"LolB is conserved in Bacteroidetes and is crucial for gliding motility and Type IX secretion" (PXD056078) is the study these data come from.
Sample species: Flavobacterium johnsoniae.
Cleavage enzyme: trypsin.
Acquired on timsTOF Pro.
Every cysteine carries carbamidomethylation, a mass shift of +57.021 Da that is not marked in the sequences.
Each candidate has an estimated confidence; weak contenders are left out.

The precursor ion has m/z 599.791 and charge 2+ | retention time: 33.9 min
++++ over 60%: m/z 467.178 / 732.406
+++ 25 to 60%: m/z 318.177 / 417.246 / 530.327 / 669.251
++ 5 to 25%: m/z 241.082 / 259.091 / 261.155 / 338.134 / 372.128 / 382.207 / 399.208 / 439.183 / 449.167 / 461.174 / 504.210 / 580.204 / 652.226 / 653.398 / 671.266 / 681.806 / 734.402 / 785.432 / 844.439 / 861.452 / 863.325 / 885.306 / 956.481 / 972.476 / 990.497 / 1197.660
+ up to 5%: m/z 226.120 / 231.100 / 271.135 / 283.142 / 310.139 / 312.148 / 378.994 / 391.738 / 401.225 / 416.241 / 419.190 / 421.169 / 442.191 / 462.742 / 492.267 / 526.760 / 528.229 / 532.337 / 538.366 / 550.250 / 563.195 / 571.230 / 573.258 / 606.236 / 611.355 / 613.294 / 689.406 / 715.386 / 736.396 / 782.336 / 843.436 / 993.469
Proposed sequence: (-17.03)-QPEEMAIVGNK
Confidence: 99%
Other candidates: none
Chemical formula: C51H83N13O18S
Monoisotopic mass: 1197.5700 Da
Bonds covered: 7 of 10
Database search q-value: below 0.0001
From protein: DNA-binding beta-propeller fold protein YncE (SAMN05444388_10112, A0A1M5FMB6)
Location: 179-189
Stretches of unproven order: Q1-P2, M5-A6, N10-K11
Assigned peaks:
* 261.155 = y2
* 318.177 = y3
* 417.246 = y4
* 530.327 = y5
* 732.406 = y7
* 861.452 = y8
* 990.497 = y9
* 338.134 = b3
* 467.178 = b4
* 669.251 = b6
* 782.336 = b7
* 715.386 = y7-17
* 843.436 = y8-18
* 972.476 = y9-18
* 449.167 = b4-18
* 580.204 = b5-18
* 652.226 = b6-17
* 310.139 = a3
* 439.183 = a4
* 241.082 = EE-18 internal
* 259.091 = EE internal